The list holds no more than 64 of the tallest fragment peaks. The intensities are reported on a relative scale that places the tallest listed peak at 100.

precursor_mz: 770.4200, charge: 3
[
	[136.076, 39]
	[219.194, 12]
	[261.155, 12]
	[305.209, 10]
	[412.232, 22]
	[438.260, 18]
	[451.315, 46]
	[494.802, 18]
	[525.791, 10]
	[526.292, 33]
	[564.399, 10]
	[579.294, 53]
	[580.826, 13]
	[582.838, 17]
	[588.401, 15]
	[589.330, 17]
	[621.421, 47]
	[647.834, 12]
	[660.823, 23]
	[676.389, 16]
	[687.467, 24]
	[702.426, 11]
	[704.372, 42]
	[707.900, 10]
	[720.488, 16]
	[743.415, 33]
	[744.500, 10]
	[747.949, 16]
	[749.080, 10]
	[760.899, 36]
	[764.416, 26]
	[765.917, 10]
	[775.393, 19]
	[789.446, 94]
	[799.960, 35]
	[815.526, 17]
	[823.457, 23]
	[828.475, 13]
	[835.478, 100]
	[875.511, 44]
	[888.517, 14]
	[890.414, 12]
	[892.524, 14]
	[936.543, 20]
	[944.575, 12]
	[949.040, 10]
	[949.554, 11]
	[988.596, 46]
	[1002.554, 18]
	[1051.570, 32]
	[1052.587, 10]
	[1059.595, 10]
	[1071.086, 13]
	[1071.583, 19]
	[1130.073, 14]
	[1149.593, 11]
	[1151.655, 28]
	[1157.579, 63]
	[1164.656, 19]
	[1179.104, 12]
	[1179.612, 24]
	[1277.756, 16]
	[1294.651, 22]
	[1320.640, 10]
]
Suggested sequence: [iTRAQ8plex]-GLLVGAEDTM[Oxidation]NVSLSDVLR, secure, 99%
Elemental formula: C91[13C]7H169N26[15N]O34S
Calculated mass: 2308.2251 Da
Explained intensity: 19%
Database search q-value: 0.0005
Source protein: Small nuclear ribonucleoprotein Sm D3 (PTTT1_LOCUS1575, A0A8J9TCL2)
Location: 31-49
Observed mass: 2308.238 Da
Order not fixed by the main ion series: G1-L3, S15-R19
Fragment matches: 789.446 = y7; 764.416 = precursor-H2O+++; 687.467 = b4; 1002.554 = y9; 589.330 = y5; 815.526 = b6; 588.401 = b3; 888.517 = y8; 944.575 = b7; 702.426 = y6; 1149.593 = y10; 749.080 = precursor-CH4SO+++; 1059.595 = b8; 744.500 = b5

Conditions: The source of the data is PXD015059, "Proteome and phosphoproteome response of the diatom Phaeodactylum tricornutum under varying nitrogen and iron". Sample species: Phaeodactylum tricornutum. Sample details: material: cells. Proteins were cut into peptides with trypsin. MS instrument: LTQ Orbitrap Velos.